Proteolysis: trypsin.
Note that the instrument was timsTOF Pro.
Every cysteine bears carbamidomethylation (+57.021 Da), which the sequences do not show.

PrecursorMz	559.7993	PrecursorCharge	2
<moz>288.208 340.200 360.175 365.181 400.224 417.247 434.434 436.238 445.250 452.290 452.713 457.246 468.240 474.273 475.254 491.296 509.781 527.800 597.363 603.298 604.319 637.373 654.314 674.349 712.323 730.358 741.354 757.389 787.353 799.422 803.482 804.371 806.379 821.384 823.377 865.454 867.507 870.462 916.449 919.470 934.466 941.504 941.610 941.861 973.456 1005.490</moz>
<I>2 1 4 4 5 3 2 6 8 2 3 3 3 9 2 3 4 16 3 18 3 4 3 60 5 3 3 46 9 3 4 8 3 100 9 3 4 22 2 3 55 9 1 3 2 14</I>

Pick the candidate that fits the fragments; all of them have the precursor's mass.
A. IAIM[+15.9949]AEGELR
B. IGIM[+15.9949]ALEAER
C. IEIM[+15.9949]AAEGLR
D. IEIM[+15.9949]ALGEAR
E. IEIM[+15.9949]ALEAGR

IAIM[+15.9949]AEGELR, choice A.

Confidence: near certain
Peaks accounted for:
288.208,y2
400.224,y3-NH3
417.247,y3
445.250,b4
452.290,b5-CH4SO
457.246,y4-NH3
474.273,y4
527.800,parent-CH4SO²⁺
603.298,y5
674.349,y6
757.389,y7-CH4SO
804.371,y7-NH3
821.384,y7
916.449,y8-H2O
934.466,y8
941.504,y9-CH4SO
1005.490,y9